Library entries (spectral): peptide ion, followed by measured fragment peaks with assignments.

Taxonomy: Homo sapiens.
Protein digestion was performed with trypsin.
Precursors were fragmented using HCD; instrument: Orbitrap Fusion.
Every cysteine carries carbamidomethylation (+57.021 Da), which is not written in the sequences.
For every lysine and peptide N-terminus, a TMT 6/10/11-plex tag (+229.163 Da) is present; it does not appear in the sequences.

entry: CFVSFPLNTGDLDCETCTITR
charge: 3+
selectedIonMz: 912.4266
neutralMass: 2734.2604
peaks:
  120.080: 0.84  # imm F
  175.118: 0.30  # y1+
  183.149: 0.31  # PL-CO internal
  211.143: 0.18  # PL internal
  216.097: 0.16  # NT internal
  230.170: 0.24  # whole tag
  248.180: 0.08
  274.102: 0.11  # TGD internal
  276.166: 0.25  # y2+
  325.186: 0.21  # PLN internal
  353.183: 0.08
  362.197: 0.08
  371.117: 0.09
  376.275: 0.07
  389.250: 0.09  # y3+
  390.199: 0.26  # b1+
  490.297: 0.13  # y4+
  509.273: 0.11  # a2+
  537.268: 0.39  # b2+
  598.281: 0.07  # PLNTGD internal
  608.341: 0.12  # a3+
  636.335: 0.50  # b3+
  650.326: 0.18  # y5+
  705.357: 0.59  # b4-H2O+
  723.367: 1.00  # b4+
  751.375: 0.32  # y6+
  824.430: 0.11
  842.440: 0.32  # a5+
  852.426: 0.44  # b5-H2O+
  870.436: 0.89  # b5+
  880.419: 0.20  # y7+
  1040.447: 0.49  # y8+
  1080.572: 0.18  # b7+
  1155.474: 0.46  # y9+
  1268.556: 0.23  # y10+
  1383.583: 0.13  # y11+
  1440.607: 0.22  # y12+
  1541.652: 0.11  # y13+
  1638.676: 0.07  # y14-NH3+
  1655.696: 0.09  # y14+
Posterior probability: 99%

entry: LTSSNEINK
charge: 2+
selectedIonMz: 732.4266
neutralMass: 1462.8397
peaks:
  173.150: 0.04
  175.118: 0.03
  175.155: 0.04
  176.159: 0.05
  188.160: 0.06
  226.256: 0.08
  226.288: 0.05
  229.166: 0.04
  230.170: 1.00  # whole tag
  313.243: 0.03
  315.259: 0.22  # a1+
  343.253: 0.28  # b1+
  376.274: 0.20  # y1+
  444.300: 0.13  # b2+
  473.289: 0.03  # y2-NH3+
  490.319: 0.20  # y2+
  531.337: 0.08  # b3+
  603.404: 0.13  # y3+
  618.363: 0.04  # b4+
  704.411: 0.03
  710.414: 0.04
  723.421: 0.05  # p-H2O++
  723.915: 0.11  # p-NH3++
  833.454: 0.08  # a6+
  846.492: 0.06  # y5+
  861.450: 0.25  # b6+
  933.515: 0.08  # y6+
  974.529: 0.09  # b7+
  1020.544: 0.10  # y7+
  1077.552: 0.03
  1088.579: 0.08  # b8+
  1089.562: 0.08
  1106.586: 0.07
  1121.595: 0.18  # y8+
  1234.675: 0.09
  1288.701: 0.06
  1289.703: 0.10
  1291.700: 0.05
  1305.720: 0.12
  1306.715: 0.39
Posterior probability: 99%

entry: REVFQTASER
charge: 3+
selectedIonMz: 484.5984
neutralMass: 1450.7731
peaks:
  120.080: 0.74  # imm F
  133.043: 0.21
  158.092: 0.20  # y1-NH3+
  175.118: 0.69  # y1+
  230.170: 1.00  # whole tag
  244.162: 0.31
  248.180: 0.23
  258.159: 0.22  # b2++
  279.718: 0.11
  280.220: 0.18
  367.231: 0.22
  376.275: 0.53
  391.195: 0.15  # y3+
  431.252: 0.11
  445.257: 0.17  # b5++
  449.280: 0.23
  455.274: 0.12
  462.228: 0.22  # y4+
  463.303: 0.14
  469.298: 0.13
  473.332: 0.26
  481.784: 0.12
  487.308: 0.27
  495.783: 0.17  # b6++
  498.287: 0.36  # b2-NH3+
  504.335: 0.20
  531.299: 0.19  # b7++
  563.277: 0.36  # y5+
  597.353: 0.31  # b3-NH3+
  616.350: 0.19
  647.815: 0.11
  648.322: 0.14
  649.930: 0.14
  650.416: 0.13
  674.309: 0.19  # y6-NH3+
  691.334: 0.18  # y6+
  744.420: 0.16  # b4-NH3+
  812.434: 0.11
  838.402: 0.11  # y7+
  870.535: 0.13
Posterior probability: 99%

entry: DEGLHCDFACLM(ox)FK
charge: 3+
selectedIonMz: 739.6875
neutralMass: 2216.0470
peaks:
  120.081: 0.11  # imm F
  133.042: 0.16  # imm C(cam)
  175.118: 0.06
  226.270: 0.10
  230.170: 0.69  # whole tag
  246.127: 0.06
  248.180: 0.16
  273.212: 0.05
  276.064: 0.10  # CD internal
  345.198: 0.07  # b1+
  376.274: 0.64  # y1+
  377.208: 0.11
  391.205: 0.27  # b5++
  399.716: 0.05
  413.124: 0.08  # HCD internal
  423.132: 0.05  # CDF internal
  447.312: 0.23
  457.224: 0.12
  471.218: 0.13  # b6++
  474.236: 0.08  # b2+
  483.228: 0.12
  523.342: 0.32  # y2+
  528.732: 1.00  # b7++
  531.260: 0.26  # b3+
  588.269: 0.24
  602.264: 0.19  # b8++
  606.379: 0.36  # y3-CH4SO+
  610.372: 0.13
  616.349: 0.31  # a4+
  637.784: 0.15  # b9++
  644.343: 0.71  # b4+
  670.377: 0.11  # y3+
  672.295: 0.09
  719.465: 0.19  # y4-CH4SO+
  721.406: 0.34
  753.409: 0.09  # a5+
  781.401: 0.19  # b5+
  879.495: 0.20  # y5-CH4SO+
  950.529: 0.14  # y6-CH4SO+
  1056.448: 0.09  # b7+
Posterior probability: 99%

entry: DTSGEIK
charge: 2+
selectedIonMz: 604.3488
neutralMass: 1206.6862
peaks:
  173.149: 0.11
  186.152: 0.07
  188.158: 0.05
  226.276: 0.34
  229.166: 0.05
  230.169: 1.00  # whole tag
  270.707: 0.04
  273.211: 0.13
  345.197: 0.44  # b1+
  376.275: 0.56  # y1+
  418.246: 0.12  # a2+
  446.243: 0.11  # b2+
  489.358: 0.25  # y2+
  505.283: 0.05  # a3+
  533.271: 0.13  # b3+
  559.311: 0.05
  564.630: 0.05
  572.826: 0.07
  573.328: 0.08
  573.830: 0.10
  582.333: 0.10
  590.294: 0.14  # b4+
  595.338: 0.20  # p-H2O++
  608.325: 0.06
  618.394: 0.06  # y3+
  675.418: 0.17  # y4+
  691.340: 0.18  # a5+
  719.340: 0.64  # b5+
  762.460: 0.25  # y5+
  804.428: 0.09  # a6+
  832.422: 0.25  # b6+
  850.431: 0.11
  863.493: 0.28  # y6+
  978.527: 0.22
  1033.560: 0.10
  1035.550: 0.12
  1049.568: 0.49
  1050.557: 0.52
  1052.566: 0.63
  1053.567: 0.68
Posterior probability: 99%